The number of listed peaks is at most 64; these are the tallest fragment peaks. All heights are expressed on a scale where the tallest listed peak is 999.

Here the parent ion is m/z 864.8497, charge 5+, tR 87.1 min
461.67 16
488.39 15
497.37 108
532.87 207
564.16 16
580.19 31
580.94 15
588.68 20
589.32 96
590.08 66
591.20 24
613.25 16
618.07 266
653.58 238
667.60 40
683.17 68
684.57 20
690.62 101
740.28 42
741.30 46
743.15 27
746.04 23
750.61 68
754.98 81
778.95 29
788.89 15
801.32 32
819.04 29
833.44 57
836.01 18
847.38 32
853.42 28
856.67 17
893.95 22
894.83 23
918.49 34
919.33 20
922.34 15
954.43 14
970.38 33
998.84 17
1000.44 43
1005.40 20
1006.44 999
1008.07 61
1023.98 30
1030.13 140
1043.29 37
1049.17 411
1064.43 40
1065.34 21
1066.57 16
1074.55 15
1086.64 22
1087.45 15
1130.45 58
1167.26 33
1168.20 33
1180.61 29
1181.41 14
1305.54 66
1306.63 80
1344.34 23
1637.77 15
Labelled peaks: y7+ at 683.17, y8+ at 740.28, y10+ at 970.38, y12+ at 1180.61, b5+ at 922.34, b6++ at 497.37, b7+ at 1064.43, b7++ at 532.87, b8++ at 589.32, b9++ at 618.07, b10+ at 1305.54, b10++ at 653.58, b7+ isotope at 1065.34, y12+ isotope at 1181.41
Peptide: (tmtpro)-EEETEAAIGAPPAAPEGPETK(tmtpro)PVLM(ox)PLTEGPGAEGPR
Match probability: 90%
Modifications: a TMTpro tag on the N-terminus, a TMTpro tag on K21 and oxidation on M25
Precursor error: -0.2 ppm
Explained intensity: 29%
Cleavages seen: 10 of 36
Taxon: Mus musculus
Order not fixed by the main ion series: E1-E5, P11-M25, P26-L27, T28-E29, P31-R37

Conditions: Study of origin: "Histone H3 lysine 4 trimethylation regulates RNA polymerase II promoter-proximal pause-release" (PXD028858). In terms of species, the sample is from Mus musculus. Cell lysates immunoprecipitated with anti-RNAPII (8WG16) or IgG, on-bead trypsin/LysC digestion, TMTpro labelling, pooled, high-pH reversed-phase fractionation into 4 fractions plus unfractionated; nanoAcquity LC on Orbitrap Fusion Lumos. Conditions of this sample: strain: E14 embryonic stem cells, DPY30-mAID; material: cells; extract: immunoprecipitate; mixed conditions: vehicle (DMSO) 0 h and auxin 8 h; anti-RNA polymerase II and IgG control pull-downs. Proteins were proteolysed with trypsin. Tandem mass spectra were obtained on Orbitrap Fusion Lumos by means of CID fragmentation. MS2 resolution: low (0.5 m/z tolerance).